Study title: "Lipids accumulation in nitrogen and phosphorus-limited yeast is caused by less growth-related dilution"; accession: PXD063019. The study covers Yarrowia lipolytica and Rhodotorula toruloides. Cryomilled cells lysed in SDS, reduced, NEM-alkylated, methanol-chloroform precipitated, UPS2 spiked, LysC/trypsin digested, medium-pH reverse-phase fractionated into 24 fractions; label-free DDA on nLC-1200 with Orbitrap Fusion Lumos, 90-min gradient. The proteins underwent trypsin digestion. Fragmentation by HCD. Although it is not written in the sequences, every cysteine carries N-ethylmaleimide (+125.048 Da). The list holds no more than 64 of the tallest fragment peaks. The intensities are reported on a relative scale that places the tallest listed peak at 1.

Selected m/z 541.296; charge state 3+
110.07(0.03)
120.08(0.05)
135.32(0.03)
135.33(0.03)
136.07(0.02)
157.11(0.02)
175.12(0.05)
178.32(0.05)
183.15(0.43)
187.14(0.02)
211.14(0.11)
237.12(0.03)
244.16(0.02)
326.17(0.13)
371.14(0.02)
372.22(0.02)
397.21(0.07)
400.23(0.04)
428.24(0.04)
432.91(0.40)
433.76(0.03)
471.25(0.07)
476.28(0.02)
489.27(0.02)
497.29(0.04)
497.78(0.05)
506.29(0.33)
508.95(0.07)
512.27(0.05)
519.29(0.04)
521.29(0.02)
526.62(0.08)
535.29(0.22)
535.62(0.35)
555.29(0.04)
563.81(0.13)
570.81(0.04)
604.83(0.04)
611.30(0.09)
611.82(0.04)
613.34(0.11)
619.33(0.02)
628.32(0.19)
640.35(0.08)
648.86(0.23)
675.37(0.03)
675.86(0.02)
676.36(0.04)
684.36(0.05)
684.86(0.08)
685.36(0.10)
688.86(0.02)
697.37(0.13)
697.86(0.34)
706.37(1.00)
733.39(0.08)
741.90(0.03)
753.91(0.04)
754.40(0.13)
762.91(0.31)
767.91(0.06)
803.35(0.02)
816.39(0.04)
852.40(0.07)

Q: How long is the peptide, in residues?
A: 15 residues in total.

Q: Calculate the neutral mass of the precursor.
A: The calculation (m/z − 1.00728) × 3 returns 1620.866 Da.

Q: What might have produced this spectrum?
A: PIDAVDTTRPRPAGR
Certainty: high

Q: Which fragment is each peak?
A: y1-H2O = 157.11, y1 = 175.12, a2 = 183.15, b2 = 211.14, b3 = 326.17, b4 = 397.21, y4 = 400.23, y12+++ = 432.91, y13+++ = 471.25, y9-H2O++ = 497.29, y9-NH3++ = 497.78, y9++ = 506.29, y14+++ = 508.95, precursor-H2O+++ = 535.29, precursor-NH3+++ = 535.62, y10-NH3++ = 555.29, y10++ = 563.81, y11-NH3++ = 604.83, b6 = 611.30, b11++ = 611.82, y11++ = 613.34, y12-NH3++ = 640.35, y12++ = 648.86, y13-H2O++ = 697.37, y13-NH3++ = 697.86, y13++ = 706.37, y14-H2O++ = 753.91, y14-NH3++ = 754.40, y14++ = 762.91